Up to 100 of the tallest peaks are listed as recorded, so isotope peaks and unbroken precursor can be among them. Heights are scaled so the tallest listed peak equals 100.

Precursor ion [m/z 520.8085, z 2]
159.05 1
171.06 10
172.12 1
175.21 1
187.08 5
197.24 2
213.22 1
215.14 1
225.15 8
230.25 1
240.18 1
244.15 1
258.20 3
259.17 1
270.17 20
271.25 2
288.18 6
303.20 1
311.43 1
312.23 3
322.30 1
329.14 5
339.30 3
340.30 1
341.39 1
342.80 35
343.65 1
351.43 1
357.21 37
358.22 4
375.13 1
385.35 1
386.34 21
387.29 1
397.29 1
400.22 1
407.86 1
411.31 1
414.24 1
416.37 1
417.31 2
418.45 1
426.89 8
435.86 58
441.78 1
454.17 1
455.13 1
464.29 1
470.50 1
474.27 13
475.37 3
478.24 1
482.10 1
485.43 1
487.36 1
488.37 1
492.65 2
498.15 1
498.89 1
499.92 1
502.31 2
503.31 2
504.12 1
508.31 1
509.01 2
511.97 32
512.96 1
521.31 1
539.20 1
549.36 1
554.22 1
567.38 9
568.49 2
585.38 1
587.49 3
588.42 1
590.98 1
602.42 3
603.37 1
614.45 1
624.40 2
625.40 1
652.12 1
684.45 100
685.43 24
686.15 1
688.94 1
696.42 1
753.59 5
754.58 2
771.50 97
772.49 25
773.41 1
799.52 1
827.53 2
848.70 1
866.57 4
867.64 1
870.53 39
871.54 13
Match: GIVSPLGEIR (99%)
PTMs: none
Molecular formula: C46H81N13O14
Theoretical neutral mass: 1039.6026 Da
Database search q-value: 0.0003
Residues the ladder does not order: G1-I2
Annotation:
y2+: 288.18
y4+: 474.27
y5+: 587.49
y6+: 684.45
y6++: 342.80
y7+: 771.50
y7++: 386.34
y8+: 870.53
y8++: 435.86
b2+: 171.06
b3+: 270.17
b4+: 357.21
b6+: 567.38
b7+: 624.40
b9+: 866.57
y8-H2O++: 426.89
b4-H2O+: 339.30
a4+: 329.14
parent-H2O++: 511.97
b4+ 13C: 358.22
y4+ 13C: 475.37
b6+ 13C: 568.49
y5+ 13C: 588.42
b7+ 13C: 625.40
y6+ 13C: 685.43
y7+ 13C: 772.49
b9+ 13C: 867.64
y8+ 13C: 871.54

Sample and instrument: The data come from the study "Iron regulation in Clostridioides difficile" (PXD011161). This one is from Clostridioides difficile 050-P50-2011. Recorded for this sample: material: cells (cytoplasmic proteome); genotype: wild type; treatment: high iron; dose: 15 µM iron; time: exponential growth phase; medium: Clostridium difficile minimal medium (CDMM). The protease used was trypsin. Instrument used: LTQ Orbitrap Elite. Fragmentation used: CID. Low-resolution MS/MS; allow 0.5 m/z on fragment masses.